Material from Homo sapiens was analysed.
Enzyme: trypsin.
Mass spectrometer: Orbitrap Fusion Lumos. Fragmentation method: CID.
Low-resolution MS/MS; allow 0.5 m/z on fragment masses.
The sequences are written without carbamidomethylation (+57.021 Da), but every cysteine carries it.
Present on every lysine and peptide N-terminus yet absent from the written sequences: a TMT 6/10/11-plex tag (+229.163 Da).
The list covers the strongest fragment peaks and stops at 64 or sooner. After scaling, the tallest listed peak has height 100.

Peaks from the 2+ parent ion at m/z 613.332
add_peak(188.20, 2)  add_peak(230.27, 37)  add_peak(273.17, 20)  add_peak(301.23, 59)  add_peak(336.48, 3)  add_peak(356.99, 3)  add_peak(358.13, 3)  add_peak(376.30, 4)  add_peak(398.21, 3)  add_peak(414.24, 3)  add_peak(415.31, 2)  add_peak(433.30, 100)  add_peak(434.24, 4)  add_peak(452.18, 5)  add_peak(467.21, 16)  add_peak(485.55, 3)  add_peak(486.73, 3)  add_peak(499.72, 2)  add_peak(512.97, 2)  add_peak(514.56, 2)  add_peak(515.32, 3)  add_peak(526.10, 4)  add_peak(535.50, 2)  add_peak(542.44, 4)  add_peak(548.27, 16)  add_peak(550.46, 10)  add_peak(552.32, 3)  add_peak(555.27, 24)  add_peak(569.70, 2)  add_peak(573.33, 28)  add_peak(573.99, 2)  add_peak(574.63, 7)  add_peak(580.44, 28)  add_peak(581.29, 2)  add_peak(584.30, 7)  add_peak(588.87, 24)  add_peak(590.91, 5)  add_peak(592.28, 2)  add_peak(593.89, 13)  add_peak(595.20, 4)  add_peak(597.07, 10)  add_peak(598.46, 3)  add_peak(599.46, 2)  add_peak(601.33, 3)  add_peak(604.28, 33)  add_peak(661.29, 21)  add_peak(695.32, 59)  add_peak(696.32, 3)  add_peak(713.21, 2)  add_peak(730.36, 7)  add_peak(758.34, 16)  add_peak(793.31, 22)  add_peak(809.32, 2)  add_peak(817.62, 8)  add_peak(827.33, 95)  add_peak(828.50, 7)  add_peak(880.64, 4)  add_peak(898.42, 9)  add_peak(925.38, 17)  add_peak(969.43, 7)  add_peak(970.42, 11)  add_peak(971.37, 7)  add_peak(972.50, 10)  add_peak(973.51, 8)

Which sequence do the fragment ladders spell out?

Charge 2+ and m/z 613.332 put the neutral mass of the precursor at 1224.649 Da.

From the C-terminus, the y series, with water plus one proton (19.018) as its origin:
y1 376.30: +357.28 = K(+229.16)
y2 433.30: +57.00 = G
y3 548.27: +114.97 = D
y4 661.29: +113.02 = L/I
y6 925.38: +264.09 = a gap consistent with T + Y
How far from the last y ion to MH+? 300.28 = A with the terminal +229.16

b series, N-terminal residue first, counted from a proton (1.007):
b1 301.23: +300.22 = A with the terminal +229.16
b2 398.21: +96.98 = P
b? 793.31: +395.10 = an unresolved gap
Gap from the last b ion to MH+ - H2O: 414.34 = a gap consistent with G + K(+229.16)

From b 398.21, y 661.29 and the neutral mass: 167.16 = an unresolved gap

Partial sequence: AP[167.16]LDGK. Mass does not tell L from I, so L stands for either.

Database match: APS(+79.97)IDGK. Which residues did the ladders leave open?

The gap of 167.16 is S(+79.97), calculated 166.998.
Peptide mass: 1224.652 Da (calculated).

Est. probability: 99%
Marked peaks: 273.17 is a1; 301.23 is b1; 358.13 is y1-H2O; 376.30 is y1; 398.21 is b2; 414.24 is y6-H3PO4++; 433.30 is y2; 434.24 is y2 isotope; 467.21 is b3-H3PO4; 548.27 is y3; 580.44 is b4-H3PO4; 581.29 is b4-H3PO4 isotope; 604.28 is p-H2O++; 661.29 is y4; 695.32 is b5-H3PO4; 696.32 is b5-H3PO4 isotope; 730.36 is y5-H3PO4; 793.31 is b5; 827.33 is y6-H3PO4; 925.38 is y6